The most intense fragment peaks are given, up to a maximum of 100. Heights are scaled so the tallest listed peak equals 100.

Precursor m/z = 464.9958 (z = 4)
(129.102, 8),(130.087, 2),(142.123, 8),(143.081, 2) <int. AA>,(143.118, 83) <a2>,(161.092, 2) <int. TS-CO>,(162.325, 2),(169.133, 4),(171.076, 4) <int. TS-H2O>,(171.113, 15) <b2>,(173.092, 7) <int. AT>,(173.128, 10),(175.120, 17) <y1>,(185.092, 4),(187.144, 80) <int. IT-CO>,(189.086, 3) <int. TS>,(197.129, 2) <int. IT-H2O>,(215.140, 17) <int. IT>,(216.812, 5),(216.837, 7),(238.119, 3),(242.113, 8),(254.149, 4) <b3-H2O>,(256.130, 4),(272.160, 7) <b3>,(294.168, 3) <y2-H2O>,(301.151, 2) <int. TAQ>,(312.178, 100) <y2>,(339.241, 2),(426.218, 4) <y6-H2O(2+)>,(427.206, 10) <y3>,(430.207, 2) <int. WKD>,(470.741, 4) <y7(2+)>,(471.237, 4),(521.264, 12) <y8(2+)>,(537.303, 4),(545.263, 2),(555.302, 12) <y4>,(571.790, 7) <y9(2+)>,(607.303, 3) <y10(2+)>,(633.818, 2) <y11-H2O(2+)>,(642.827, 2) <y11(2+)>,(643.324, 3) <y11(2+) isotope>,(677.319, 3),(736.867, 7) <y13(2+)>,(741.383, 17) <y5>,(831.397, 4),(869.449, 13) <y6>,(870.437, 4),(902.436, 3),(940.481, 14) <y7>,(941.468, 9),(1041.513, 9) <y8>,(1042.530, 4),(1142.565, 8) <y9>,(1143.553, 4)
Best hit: GITITSAATTAQWKDHR
Est. probability: 0.99
Alternatives: nothing close
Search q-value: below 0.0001 | Protein match: Elongation factor G (fusA, Q8DVV4) | Protein positions: 60-76 | Organism: Streptococcus mutans

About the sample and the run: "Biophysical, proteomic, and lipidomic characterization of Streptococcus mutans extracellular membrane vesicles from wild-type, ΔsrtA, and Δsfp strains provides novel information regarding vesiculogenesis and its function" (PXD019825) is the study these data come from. The sample was obtained from Streptococcus mutans serotype C. The peptides result from digestion with trypsin. Note that the instrument was Q Exactive HF.